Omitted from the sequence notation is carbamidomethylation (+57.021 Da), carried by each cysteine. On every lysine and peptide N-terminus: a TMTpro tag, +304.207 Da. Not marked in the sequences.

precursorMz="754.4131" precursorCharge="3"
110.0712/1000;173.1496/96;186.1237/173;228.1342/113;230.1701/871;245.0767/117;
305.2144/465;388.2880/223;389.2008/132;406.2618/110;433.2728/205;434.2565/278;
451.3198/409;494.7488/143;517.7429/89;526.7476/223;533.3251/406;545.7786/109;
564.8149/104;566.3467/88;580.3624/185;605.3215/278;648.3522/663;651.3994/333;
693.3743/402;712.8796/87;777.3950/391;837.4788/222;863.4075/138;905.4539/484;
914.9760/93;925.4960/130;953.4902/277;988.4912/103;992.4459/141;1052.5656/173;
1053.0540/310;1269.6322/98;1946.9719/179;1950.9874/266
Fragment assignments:
305.2144: tag ion
433.2728: b1
451.3198: y1
580.3624: y2
605.3215: b3
651.3994: y3
712.8796: b7^2
837.4788: y4
863.4075: b5
914.9760: y10^2
992.4459: b6
Best candidate: QGDEEEKWAEK
Confidence: 99%
Modifications: only the fixed ones | Molecular formula: C81[13C]21H160N18[15N]6O32 | Calculated monoisotopic mass: 2260.2157 Da | Error: +0.8 ppm | Explained intensity: 25% | Backbone bonds with an ion: 8 of 10 | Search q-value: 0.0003 | Measured neutral mass: 2260.217 Da | Stretches of unproven order: G2-D3

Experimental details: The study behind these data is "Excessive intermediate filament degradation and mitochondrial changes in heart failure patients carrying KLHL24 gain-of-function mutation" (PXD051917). The sample analysed here came from Homo sapiens. Peptides were produced with trypsin as the protease. These are HCD spectra acquired on Orbitrap Exploris 480.